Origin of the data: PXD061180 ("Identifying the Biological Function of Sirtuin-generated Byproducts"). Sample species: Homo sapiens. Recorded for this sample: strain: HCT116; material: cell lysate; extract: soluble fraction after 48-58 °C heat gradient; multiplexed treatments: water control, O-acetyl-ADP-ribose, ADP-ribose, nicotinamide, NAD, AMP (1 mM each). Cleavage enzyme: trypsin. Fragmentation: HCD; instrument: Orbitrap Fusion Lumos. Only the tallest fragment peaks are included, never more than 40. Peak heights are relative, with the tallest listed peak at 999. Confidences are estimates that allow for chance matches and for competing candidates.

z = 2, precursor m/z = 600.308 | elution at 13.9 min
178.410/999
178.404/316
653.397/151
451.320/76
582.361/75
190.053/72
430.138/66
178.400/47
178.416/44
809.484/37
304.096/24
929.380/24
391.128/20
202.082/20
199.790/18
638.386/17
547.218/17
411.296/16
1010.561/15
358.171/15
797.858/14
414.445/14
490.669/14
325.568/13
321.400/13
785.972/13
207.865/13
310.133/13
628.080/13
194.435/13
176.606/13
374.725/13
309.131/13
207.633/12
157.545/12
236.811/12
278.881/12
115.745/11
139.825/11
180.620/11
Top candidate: [+42.0106]-M[+15.9949]NSGVAMK[+304.2071]
Assignment confidence: 0.99
Molecular formula: C43[13C]7H87N11[15N]2O16S2; Theoretical neutral mass: 1198.6011 Da; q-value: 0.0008; From protein: Colorectal mutant cancer protein (MCC, P23508); Protein positions: 1-8; Taxon: Homo sapiens; Measured neutral mass: 1198.601 Da; Stretches of unproven order: G4-V5
Ion assignments: 653.40 -> y3, 451.32 -> y1, 582.36 -> y2, 190.05 -> b1, 430.14 -> b4-H2O, 809.48 -> y5, 304.10 -> b2, 391.13 -> b3, 547.22 -> b5, 1010.56 -> y7, 358.17 -> int NSGV